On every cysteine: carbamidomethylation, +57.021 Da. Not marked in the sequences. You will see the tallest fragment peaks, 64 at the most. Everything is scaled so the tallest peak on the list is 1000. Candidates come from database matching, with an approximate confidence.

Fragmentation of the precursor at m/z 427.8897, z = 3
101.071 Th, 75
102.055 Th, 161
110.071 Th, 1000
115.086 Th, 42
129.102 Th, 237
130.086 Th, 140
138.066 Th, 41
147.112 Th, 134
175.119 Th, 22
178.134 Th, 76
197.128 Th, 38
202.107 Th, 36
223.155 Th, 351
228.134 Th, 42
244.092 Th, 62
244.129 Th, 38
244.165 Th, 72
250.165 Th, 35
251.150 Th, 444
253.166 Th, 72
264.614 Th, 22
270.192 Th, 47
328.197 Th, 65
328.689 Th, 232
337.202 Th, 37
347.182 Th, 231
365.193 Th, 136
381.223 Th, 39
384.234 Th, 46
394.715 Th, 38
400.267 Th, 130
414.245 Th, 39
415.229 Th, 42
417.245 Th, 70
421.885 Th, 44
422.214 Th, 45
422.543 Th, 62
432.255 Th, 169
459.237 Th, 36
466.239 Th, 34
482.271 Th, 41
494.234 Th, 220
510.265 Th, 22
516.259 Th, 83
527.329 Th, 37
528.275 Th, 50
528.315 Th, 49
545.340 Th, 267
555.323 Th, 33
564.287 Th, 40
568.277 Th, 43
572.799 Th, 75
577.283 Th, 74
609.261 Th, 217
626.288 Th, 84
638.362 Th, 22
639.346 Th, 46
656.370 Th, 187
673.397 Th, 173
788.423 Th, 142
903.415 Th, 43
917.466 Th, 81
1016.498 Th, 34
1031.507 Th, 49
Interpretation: HLNEDQLREK (prob. 99%)
Mods: none; Elemental formula: C53H88N18O19; Monoisotopic mass: 1280.6473 Da; Mass error: -0.0 ppm; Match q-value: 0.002; Protein: Troponin T, cardiac muscle (TNNT2, P45379); Location: 233-242
Matched peaks:
  147.112 y1
  432.255 y3
  545.340 y4
  673.397 y5
  337.202 y5^2
  788.423 y6
  394.715 y6^2
  917.466 y7
  459.237 y7^2
  1031.507 y8
  516.259 y8^2
  572.799 y9^2
  251.150 b2
  365.193 b3
  494.234 b4
  609.261 b5
  568.277 b9^2
  129.102 y1-H2O
  130.086 y1-NH3
  414.245 y3-H2O
  415.229 y3-NH3
  527.329 y4-H2O
  528.315 y4-NH3
  656.370 y5-NH3
  328.197 y5-H2O^2
  328.689 y5-NH3^2
  564.287 y9-NH3^2
  347.182 b3-H2O
  223.155 a2
  466.239 a4
  421.885 precursor-H2O^3
  422.214 precursor-NH3^3
  228.134 int(LN)
  244.092 int(NE)
  270.192 int(LR)
  101.071 imm. Q
  102.055 imm. E
  110.071 imm. H

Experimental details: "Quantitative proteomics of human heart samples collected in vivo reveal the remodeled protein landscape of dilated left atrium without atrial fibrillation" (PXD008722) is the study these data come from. The sample derives from Homo sapiens. Sample details: material: right atrium biopsy; clinical group: mitral valve regurgitation; fraction: 9. Digested with trypsin. Data were collected with HCD fragmentation on Q Exactive.